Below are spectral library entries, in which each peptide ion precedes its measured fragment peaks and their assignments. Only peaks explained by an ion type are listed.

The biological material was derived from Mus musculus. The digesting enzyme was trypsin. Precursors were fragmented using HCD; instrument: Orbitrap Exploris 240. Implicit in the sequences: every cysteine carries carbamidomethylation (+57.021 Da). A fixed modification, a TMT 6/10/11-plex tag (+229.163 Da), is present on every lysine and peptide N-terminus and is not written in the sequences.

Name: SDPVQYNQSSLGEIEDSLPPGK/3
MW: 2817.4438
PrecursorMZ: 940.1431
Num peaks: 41
136.074 6 immonium Y
183.146 2 internal-LP-CO
187.069 3 internal-GE
197.125 2 internal-PV
211.141 1 internal-LP
215.136 4 internal-EI-CO
230.167 15 intact tag
243.105 3 internal-NQ
243.130 3 internal-EI
265.675 10 y3 2+
278.109 2 internal-YN
300.151 4 internal-LGE
314.201 15 y4 2+
376.270 9 y1
406.166 3 internal-QYN
432.223 22 b2
433.290 11 y2
529.274 3 b3
530.342 39 y3
600.347 6 a4
609.385 2 y4-H2O
627.393 100 y4
628.341 22 b4
728.400 4 a5
740.476 2 y5
756.396 32 b5
827.506 2 y6
891.464 4 a6
919.457 16 b6
942.525 2 y7
1033.497 10 b7
1071.567 2 y8
1133.562 3 a8
1161.555 5 b8
1248.589 4 b9
1317.607 4 b10-H2O
1335.612 4 b10
1430.694 2 b11-H2O
1448.688 2 b11
1634.765 1 b13
1635.761 2 b13 iso1
Confidence: 0.99

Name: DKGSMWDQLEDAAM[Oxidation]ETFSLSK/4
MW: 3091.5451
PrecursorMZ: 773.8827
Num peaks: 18
120.079 21 immonium F
230.167 27 intact tag
345.192 10 b1
376.270 33 y1
463.301 70 y2
576.383 34 y3
582.311 13 b6 2+
639.822 57 b7 2+
663.414 58 y4
703.849 72 b8 2+
760.393 20 b9 2+
760.892 33 b9 2+ iso1
810.479 32 y5
824.909 21 b10 2+
882.422 100 b11 2+
911.524 12 y6
917.939 33 b12 2+
953.458 23 b13 2+
Confidence: 0.99